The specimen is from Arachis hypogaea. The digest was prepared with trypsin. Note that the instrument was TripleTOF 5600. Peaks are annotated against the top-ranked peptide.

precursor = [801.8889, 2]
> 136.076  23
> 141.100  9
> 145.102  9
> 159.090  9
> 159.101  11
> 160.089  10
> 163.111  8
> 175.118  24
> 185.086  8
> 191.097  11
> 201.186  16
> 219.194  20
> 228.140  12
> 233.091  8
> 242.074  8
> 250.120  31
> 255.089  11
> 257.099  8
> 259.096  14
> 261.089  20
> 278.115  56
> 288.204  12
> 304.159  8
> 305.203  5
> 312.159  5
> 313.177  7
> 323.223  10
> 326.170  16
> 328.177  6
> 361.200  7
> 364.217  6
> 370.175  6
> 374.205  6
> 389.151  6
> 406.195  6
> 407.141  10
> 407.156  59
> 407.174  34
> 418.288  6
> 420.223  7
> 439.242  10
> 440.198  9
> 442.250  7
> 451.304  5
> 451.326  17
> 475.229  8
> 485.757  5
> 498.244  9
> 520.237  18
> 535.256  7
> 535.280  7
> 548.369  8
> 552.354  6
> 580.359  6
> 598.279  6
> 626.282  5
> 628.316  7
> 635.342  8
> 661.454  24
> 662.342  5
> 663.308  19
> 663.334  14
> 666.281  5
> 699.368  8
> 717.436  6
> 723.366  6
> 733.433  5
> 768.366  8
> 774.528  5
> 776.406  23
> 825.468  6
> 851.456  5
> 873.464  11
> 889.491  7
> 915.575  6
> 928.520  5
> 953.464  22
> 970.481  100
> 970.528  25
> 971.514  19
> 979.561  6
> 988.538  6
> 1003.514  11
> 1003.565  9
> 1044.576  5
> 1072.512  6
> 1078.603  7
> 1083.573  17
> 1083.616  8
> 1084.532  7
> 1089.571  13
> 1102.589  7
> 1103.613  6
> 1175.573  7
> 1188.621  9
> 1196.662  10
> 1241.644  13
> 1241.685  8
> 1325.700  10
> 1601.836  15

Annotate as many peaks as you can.
136.076 immonium Y; 159.090 immonium W; 175.118 y1+; 250.120 a2+; 261.089 b2-NH3+; 278.115 b2+; 288.204 y2+; 389.151 b3-H2O+; 406.195 internal YEI; 407.156 b3+; 439.242 internal IPPM; 440.198 internal PPMN; 485.757 y8++; 520.237 b4+; 626.282 internal PPMNW; 628.316 y5-NH3+; 776.406 y6+; 953.464 y8-NH3+; 970.481 y8+; 1072.512 b9+; 1083.573 y9+; 1196.662 y10+; 1325.700 y11+

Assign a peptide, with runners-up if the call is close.
1) NYEIIPPMNWGIR, very high, 99%

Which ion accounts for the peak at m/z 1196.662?
The m/z 1196.662 peak is y10+, meaning the last 10 residues (IIPPMNWGIR), charge 1+.

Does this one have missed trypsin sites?
No missed cleavages.

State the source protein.
Band 7 domain-containing protein (Ahy_A02g009817, A0A445EIG7), residues 57 to 69 (not unique: other genes encoding it, 2).

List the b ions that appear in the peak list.
b2, b3, b4 and b9.